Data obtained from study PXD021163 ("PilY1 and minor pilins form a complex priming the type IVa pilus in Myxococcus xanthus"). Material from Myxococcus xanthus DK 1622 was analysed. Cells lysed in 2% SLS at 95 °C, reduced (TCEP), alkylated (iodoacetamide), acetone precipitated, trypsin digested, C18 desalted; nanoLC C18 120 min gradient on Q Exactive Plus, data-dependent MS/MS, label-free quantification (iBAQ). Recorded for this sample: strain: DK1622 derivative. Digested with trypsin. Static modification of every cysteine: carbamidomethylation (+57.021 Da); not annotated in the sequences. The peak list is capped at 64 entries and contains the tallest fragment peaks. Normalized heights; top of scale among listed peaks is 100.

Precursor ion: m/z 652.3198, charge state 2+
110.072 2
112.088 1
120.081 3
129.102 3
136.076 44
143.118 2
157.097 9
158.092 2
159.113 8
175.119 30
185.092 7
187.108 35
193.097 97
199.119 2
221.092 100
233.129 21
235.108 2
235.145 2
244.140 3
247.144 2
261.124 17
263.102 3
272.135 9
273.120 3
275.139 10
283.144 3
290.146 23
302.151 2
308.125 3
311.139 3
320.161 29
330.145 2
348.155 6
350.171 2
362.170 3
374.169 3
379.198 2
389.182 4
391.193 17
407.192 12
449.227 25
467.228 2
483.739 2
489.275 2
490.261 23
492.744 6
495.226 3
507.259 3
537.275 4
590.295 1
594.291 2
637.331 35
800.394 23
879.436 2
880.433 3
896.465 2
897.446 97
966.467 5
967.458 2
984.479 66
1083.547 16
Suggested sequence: GYVSPYFVTN[Deamidated]R
Posterior probability: 99%
PTMs: deamidation on N10 | Formula: C61H86N14O18 | Observed mass: 1302.625 Da
Fragment assignments:
175.119	y1 +R
290.146	y2 +N[Deamidated]
391.193	y3 +T
490.261	y4 +V
637.331	y5 +F
800.394	y6 +Y
897.446	y7 +P
449.227	y7++
984.479	y8 +S
492.744	y8++
1083.547	y9 +V
221.092	b2 +GY
320.161	b3 +V
407.192	b4 +S
158.092	y1-NH3
272.135	y2-H2O
273.120	y2-NH3
374.169	y3-NH3
879.436	y7-H2O
966.467	y8-H2O
967.458	y8-NH3
483.739	y8-H2O++
302.151	b3-H2O
389.182	b4-H2O
193.097	a2
379.198	a4
157.097	internal SP-CO
159.113	internal VS-CO
185.092	internal SP
187.108	internal VS
233.129	internal PY-CO
247.144	internal FV
261.124	internal PY
283.144	internal YF-CO
311.139	internal YF
330.145	internal SPY-H2O
348.155	internal SPY
350.171	internal YVS
495.226	internal SPYF
507.259	internal PYFV
112.088	immonium R-NH3
120.081	immonium F
136.076	immonium Y